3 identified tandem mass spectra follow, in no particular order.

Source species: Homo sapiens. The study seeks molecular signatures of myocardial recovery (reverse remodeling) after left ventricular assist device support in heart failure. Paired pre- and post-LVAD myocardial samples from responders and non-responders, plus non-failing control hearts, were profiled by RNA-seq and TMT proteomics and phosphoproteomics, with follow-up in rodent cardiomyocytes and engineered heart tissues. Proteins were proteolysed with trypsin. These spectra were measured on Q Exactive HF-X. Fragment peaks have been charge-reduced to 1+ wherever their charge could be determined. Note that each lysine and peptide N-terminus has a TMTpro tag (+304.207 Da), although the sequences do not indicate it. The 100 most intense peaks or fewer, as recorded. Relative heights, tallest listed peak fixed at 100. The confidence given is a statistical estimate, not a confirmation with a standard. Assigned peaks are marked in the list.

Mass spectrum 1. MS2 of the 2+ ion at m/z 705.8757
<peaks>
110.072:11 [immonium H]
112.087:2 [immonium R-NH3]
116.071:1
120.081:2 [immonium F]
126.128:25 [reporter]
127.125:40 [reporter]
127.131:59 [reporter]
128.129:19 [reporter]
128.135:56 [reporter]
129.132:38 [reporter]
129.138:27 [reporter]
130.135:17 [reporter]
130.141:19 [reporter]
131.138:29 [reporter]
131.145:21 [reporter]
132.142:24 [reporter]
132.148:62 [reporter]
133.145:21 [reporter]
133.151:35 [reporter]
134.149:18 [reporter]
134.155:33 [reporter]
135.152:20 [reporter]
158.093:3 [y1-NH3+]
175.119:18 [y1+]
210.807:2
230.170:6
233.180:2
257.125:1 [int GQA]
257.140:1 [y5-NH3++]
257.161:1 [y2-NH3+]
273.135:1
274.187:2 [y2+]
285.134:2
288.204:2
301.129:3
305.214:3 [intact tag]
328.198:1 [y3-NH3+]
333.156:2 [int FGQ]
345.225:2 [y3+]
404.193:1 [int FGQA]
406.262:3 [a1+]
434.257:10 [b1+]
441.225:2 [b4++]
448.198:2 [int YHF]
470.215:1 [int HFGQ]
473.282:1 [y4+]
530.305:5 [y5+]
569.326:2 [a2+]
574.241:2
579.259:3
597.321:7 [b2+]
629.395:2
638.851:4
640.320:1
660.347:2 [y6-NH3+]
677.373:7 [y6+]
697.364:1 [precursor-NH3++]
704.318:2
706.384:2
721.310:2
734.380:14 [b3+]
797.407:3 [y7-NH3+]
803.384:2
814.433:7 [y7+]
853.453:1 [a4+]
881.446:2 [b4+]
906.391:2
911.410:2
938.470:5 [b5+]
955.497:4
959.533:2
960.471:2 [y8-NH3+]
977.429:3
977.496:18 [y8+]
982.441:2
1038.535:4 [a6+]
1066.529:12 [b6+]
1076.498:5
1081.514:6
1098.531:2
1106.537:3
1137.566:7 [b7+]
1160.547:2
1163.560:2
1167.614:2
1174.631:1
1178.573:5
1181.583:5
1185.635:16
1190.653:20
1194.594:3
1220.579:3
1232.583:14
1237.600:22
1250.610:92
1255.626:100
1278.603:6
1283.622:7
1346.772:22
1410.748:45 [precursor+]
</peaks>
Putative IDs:
  EYHFGQAVR, 0.99

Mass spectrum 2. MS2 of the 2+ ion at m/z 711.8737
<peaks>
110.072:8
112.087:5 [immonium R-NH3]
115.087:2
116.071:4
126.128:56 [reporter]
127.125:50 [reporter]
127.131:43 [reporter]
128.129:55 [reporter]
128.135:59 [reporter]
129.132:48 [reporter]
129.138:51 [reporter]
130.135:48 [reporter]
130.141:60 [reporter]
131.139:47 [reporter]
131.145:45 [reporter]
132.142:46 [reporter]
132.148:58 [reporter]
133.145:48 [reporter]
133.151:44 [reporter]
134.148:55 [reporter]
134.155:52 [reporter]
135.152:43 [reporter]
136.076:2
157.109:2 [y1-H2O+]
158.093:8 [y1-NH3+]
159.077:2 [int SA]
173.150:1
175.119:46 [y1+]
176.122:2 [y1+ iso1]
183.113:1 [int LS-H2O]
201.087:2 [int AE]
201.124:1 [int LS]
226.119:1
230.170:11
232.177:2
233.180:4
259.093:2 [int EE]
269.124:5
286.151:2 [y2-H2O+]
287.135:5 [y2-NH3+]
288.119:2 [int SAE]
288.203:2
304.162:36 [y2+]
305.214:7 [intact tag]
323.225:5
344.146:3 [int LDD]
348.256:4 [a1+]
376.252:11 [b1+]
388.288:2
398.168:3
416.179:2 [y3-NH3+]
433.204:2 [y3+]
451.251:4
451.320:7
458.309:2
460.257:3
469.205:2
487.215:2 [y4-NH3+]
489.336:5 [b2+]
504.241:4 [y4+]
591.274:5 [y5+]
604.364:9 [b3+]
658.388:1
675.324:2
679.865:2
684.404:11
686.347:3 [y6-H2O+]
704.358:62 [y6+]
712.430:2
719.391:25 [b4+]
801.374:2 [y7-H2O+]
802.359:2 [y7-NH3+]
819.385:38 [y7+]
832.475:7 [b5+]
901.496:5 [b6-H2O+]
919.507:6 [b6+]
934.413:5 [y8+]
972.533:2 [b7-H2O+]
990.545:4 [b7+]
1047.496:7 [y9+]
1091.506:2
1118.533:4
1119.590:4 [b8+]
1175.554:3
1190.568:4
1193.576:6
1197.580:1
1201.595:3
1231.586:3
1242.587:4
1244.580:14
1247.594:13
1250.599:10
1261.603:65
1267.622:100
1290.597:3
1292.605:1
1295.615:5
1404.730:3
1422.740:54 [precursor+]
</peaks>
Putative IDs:
  ALDDLSAEER, 0.99

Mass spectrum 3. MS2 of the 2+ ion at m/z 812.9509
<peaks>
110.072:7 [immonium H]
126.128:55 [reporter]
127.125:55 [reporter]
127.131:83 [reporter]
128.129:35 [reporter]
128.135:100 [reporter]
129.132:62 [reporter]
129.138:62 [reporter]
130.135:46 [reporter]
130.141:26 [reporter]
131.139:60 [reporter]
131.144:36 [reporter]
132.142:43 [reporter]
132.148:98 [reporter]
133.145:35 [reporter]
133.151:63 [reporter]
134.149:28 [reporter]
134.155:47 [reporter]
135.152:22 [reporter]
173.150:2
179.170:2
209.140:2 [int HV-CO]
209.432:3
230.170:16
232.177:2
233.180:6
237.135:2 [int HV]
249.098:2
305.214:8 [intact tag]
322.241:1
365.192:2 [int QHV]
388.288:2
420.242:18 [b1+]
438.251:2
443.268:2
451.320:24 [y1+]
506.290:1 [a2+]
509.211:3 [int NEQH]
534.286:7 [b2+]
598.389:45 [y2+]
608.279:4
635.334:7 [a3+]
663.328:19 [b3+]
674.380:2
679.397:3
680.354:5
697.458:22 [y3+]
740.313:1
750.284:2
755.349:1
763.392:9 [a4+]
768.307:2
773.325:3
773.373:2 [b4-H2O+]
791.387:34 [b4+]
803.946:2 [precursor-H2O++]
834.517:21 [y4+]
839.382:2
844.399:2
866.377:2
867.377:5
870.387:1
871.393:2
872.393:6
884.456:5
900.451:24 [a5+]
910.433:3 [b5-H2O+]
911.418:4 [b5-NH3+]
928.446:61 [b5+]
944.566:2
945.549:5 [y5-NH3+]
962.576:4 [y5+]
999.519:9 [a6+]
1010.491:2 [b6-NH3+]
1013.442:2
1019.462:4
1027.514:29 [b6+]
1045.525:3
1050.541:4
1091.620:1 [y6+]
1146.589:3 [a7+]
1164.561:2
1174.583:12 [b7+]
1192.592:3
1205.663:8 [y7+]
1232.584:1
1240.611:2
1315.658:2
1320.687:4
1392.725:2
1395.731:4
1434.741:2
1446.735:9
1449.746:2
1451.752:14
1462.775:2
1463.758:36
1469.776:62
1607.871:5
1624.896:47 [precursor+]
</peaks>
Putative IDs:
  DNEQHVFK, 0.99